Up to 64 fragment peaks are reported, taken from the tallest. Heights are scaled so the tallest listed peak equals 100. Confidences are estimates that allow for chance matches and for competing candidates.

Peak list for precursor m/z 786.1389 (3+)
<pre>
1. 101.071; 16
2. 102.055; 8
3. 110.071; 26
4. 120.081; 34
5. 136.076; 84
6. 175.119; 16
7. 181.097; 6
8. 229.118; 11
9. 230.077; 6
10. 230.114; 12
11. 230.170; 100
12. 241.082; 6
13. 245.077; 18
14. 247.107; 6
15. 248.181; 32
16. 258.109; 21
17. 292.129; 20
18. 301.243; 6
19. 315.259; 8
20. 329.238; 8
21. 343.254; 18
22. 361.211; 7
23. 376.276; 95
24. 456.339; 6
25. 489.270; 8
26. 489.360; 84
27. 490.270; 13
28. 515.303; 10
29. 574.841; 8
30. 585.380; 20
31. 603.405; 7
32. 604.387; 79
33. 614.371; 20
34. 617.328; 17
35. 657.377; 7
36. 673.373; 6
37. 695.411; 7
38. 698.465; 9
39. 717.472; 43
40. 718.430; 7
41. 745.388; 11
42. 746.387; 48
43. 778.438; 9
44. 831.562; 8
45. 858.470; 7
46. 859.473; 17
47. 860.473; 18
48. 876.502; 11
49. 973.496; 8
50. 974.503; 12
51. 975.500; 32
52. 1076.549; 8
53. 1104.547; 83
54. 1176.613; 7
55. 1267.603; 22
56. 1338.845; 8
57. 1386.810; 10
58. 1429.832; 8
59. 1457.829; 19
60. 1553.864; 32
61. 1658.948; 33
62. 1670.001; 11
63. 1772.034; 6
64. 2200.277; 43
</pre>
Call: (tmt)-LLEIPK(tmt)GEMVTILAQSR, probability 0.70
Explained peaks:
immonium Q 101.071
immonium E 102.055
y1+ 175.119
whole tag 230.170
a1+ 315.259
b1+ 343.254
b2+ 456.339
b3+ 585.380
b4+ 698.465
b8+ 1338.845
y13+ 1658.948
b11+ 1670.001
y14+ 1772.034

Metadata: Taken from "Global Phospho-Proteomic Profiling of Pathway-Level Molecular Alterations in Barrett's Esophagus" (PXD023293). This one is from Homo sapiens. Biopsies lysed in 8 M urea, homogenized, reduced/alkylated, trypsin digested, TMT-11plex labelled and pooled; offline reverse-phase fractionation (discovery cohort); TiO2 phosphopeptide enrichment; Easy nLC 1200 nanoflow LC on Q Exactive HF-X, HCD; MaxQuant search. Cleavage enzyme: trypsin. Data were collected on Q Exactive HF-X. The software merged each recognised isotope cluster into one peak at charge 1.